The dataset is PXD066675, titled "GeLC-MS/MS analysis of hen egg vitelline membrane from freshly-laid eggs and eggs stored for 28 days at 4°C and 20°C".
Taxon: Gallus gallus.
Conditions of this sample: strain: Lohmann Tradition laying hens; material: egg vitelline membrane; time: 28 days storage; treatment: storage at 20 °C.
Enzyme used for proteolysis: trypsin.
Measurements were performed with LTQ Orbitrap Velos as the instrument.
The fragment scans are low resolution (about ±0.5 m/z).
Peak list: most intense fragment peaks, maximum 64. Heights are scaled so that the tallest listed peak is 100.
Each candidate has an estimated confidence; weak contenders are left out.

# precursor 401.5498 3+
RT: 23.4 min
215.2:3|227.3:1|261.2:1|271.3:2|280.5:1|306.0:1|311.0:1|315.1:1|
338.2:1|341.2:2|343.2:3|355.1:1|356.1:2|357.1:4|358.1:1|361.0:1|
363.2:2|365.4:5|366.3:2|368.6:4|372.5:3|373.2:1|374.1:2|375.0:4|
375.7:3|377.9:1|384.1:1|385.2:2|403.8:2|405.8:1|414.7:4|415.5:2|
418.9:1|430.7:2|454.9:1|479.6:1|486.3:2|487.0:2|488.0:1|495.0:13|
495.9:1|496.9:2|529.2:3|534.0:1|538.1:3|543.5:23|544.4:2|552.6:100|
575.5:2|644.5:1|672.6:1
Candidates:
* VN(deam)C(cam)VGLFHKK | 0.98
Modifications: deamidation on N2 and carbamidomethylation on C3; Formula: C54H87N15O14S; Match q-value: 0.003; Source protein: Chicken beta-microseminoprotein-like 3 (A0A8M0FGD4); Residues: 55-64; Organism: Gallus gallus; Measured neutral mass: 1201.628 Da
Fragment assignments: {"y6^2+": 365.4, "y8^2+": 495.0, "y9^2+": 552.6, "b2": 215.2, "b3": 375.0, "b3-H2O": 357.1, "y9-H2O^2+ or y9-NH3^2+": 543.5, "b3-H2O isotope": 358.1}